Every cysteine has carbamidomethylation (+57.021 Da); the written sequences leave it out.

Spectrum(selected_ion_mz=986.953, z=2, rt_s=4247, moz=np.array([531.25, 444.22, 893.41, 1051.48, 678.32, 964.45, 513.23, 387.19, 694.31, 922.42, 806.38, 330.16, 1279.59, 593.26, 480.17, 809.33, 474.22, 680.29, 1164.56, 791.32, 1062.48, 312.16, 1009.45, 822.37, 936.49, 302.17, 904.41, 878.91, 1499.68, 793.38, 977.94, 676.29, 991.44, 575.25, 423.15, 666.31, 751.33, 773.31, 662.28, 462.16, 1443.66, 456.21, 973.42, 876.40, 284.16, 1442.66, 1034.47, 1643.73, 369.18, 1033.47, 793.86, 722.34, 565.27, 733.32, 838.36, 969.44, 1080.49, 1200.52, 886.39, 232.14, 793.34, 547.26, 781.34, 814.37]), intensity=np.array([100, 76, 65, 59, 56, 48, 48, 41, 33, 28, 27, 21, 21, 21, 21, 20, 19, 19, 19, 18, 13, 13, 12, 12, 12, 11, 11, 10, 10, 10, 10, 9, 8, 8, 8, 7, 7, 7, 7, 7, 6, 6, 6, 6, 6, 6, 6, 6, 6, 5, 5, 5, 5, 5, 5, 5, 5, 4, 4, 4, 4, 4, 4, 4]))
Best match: [Acetyl]-SSIGSGYDLSASQFSPDGR [99%]
Formula: C83H125N23O33 | Monoisotopic mass: 1971.8810 Da | Matched intensity: 84% | Bonds covered: 14 of 18 | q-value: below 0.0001 | Residues the ladder does not order: S1-S2, G6-Y7, P16-D17, G18-R19
Marked peaks:
- y2, 232.14
- y4, 444.22
- y5, 531.25
- y6, 678.32
- y7, 806.38
- y8, 893.41
- y9, 964.45
- y10, 1051.48
- y11, 1164.56
- y12, 1279.59
- y14, 1499.68
- y15++, 793.86
- y16, 1643.73
- y16++, 822.37
- y17++, 878.91
- b3, 330.16
- b4, 387.19
- b5, 474.22
- b7, 694.31
- b8, 809.33
- b9, 922.42
- b10, 1009.45
- b11, 1080.49
- b14, 1442.66
- y8-NH3, 876.40
- y10-H2O, 1033.47
- b3-H2O, 312.16
- b4-H2O, 369.18
- b5-H2O, 456.21
- b6-H2O, 513.23
- b7-H2O, 676.29
- b8-H2O, 791.32
- b9-H2O, 904.41
- b10-H2O, 991.44
- b11-H2O, 1062.48
- a3, 302.17
- a7, 666.31
- a8, 781.34
- prec-H2O++, 977.94
- int SGYD, 423.15
- y10-H2O M+1, 1034.47
- b14 M+1, 1443.66

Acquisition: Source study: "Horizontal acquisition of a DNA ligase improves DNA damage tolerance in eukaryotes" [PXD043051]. The sample was sourced from Adineta vaga. The proteins had been digested by trypsin. Analysis was carried out on timsTOF Pro.